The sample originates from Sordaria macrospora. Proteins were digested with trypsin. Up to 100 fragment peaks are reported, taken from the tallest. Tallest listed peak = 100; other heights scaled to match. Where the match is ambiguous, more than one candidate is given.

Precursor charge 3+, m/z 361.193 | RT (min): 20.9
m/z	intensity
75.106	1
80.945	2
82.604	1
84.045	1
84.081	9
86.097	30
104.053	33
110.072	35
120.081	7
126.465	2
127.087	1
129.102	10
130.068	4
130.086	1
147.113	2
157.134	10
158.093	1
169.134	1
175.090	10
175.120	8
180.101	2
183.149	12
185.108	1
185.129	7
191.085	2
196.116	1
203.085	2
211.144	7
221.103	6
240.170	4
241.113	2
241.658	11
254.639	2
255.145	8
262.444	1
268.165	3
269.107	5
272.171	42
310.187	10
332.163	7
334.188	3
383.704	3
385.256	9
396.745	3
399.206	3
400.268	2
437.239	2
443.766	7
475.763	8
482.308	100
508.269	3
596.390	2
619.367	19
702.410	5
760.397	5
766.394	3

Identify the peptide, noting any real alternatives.
1) MAIM(+15.99)HPLPR 99%

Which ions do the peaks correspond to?
86.097 -> immonium L/I; 104.053 -> immonium M; 110.072 -> immonium H; 157.134 -> int(AI-CO); 158.093 -> y1-NH3; 175.090 -> a2; 175.120 -> y1; 183.149 -> int(PL-CO); 185.129 -> int(AI); 203.085 -> b2; 211.144 -> int(PL); 241.658 -> y4++; 255.145 -> y2-NH3; 272.171 -> y2; 310.187 -> y5++; 332.163 -> int(AIM(+15.99)); 383.704 -> y6++; 385.256 -> y3; 399.206 -> b4-CH4SO; 443.766 -> y8-CH4SO++; 475.763 -> y8++; 482.308 -> y4; 619.367 -> y5

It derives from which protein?
Pyrimidine-specific carbamoyl phosphate synthase-aspartate carbamoyl transferase (SMACR_00930, A0A8S8ZWV7), residues 1787 to 1795.